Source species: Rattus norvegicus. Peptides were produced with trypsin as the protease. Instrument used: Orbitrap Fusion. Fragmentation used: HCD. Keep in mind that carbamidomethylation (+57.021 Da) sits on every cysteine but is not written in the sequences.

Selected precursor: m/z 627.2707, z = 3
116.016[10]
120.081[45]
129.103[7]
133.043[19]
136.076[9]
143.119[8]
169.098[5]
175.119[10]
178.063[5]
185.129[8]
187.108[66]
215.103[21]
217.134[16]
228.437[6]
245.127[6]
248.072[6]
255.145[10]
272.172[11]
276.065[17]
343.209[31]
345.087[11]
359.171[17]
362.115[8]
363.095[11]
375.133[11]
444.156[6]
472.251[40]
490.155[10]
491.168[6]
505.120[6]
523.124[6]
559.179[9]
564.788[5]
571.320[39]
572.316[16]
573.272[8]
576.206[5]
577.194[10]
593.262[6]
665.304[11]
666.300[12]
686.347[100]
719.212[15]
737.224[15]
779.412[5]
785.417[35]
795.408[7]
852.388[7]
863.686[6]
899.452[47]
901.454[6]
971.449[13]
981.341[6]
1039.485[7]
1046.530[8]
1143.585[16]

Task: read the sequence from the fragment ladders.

The precursor is at m/z 627.2707, its charge is 3+, and its neutral mass is 1878.790 Da.

y series, reading in from the C-terminus, initial value water plus a proton (19.018):
y1 175.119: +156.101 = R
y2 272.172: +97.053 = P
y3 343.209: +71.037 = A
y4 472.251: +129.042 = E
y5 571.320: +99.069 = V
y6 686.347: +115.027 = D
y7 785.417: +99.070 = V
y8 899.452: +114.035 = N
y9 1046.530: +147.078 = F
y10 1143.585: +97.055 = P
Gap from the last y ion to MH+: 736.21 = an unassigned stretch

Stepping through the b ions from the N-terminus, beginning from a proton (1.007):
b2 215.103: +214.096 = a gap consistent with D + V
b3 375.133: +160.030 = C(+57.02)
b4 490.155: +115.022 = D
b5 577.194: +87.039 = S
b6 737.224: +160.030 = C(+57.02)
b8 981.341: +244.117 = a gap consistent with F + P, or L/I + M

These singly charged ions give only part of the sequence: <gap 214.096>CDSCPFNVDVEAPR.

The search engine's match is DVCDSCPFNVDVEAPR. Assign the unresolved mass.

The gap of 214.096 is DV, calculated 214.095.
Total: 1878.788 Da calculated, 1878.790 Da from the precursor.

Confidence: very high, 99%
Identified fragments:
- 686.347: y6
- 187.108: a2
- 899.452: y8
- 120.081: immonium F
- 472.251: y4
- 571.320: y5
- 785.417: y7
- 343.209: y3
- 215.103: b2
- 133.043: immonium C(cam)
- 359.171: PFN internal
- 276.065: CD internal
- 1143.585: y10
- 217.134: PF-CO internal
- 719.212: b6-H2O
- 737.224: b6
- 375.133: b3
- 345.087: CDS-H2O internal
- 363.095: CDS internal
- 272.172: y2
- 490.155: b4
- 175.119: y1
- 577.194: b5
- 255.145: y2-NH3
- 559.179: b5-H2O
- 1046.530: y9
- 245.127: PF internal
- 523.124: CDSC internal
- 981.341: b8
- 248.072: SC internal
- 169.098: AP internal